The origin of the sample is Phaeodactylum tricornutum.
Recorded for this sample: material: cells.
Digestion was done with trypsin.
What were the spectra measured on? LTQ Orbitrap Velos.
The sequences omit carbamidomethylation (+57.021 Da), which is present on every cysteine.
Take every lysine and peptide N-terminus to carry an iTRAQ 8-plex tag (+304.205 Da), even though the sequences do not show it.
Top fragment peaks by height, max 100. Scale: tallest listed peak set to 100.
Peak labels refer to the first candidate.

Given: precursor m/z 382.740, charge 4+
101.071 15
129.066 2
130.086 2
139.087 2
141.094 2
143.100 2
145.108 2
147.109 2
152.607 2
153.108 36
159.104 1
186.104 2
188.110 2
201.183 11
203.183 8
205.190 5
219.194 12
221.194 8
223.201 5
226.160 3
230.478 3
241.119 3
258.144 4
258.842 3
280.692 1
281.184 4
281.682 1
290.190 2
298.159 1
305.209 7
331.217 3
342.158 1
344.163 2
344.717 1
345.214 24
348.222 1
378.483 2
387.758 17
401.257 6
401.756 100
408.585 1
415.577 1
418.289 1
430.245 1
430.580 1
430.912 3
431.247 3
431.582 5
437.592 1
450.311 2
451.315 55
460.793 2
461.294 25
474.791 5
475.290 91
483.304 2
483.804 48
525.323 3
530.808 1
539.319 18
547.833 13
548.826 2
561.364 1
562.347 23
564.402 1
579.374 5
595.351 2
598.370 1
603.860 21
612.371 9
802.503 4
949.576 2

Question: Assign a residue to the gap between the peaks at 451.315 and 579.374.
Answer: That is a gap of 128.059, so it matches glutamine (Q) (residue mass 128.059).

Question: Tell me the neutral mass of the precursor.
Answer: The value is 1526.931 Da, the product of (m/z − 1.00728) and 4.

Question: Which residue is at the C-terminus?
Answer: Lysine (K)

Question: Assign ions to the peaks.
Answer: 451.315: y1 | 226.160: y1^2 | 579.374: y2 | 290.190: y2^2 | 280.692: b2^2 | 345.214: b3^2 | 802.503: b4 | 401.756: b4^2 | 949.576: b5 | 475.290: b5^2 | 539.319: b6^2 | 561.364: y2-H2O | 562.347: y2-NH3 | 530.808: b6-NH3^2 | 378.483: parent-NH3^4 | 101.071: Imm-Q | 305.209: tag ion

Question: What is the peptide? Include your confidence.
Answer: VRELFQK (0.95)

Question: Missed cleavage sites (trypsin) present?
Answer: 1 missed, following R2.

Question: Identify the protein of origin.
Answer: factor independent urate hydroxylase (PTTT1_LOCUS41834, A0A8J9X6U4), residues 158 to 164.

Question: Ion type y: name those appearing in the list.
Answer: y1 and y2.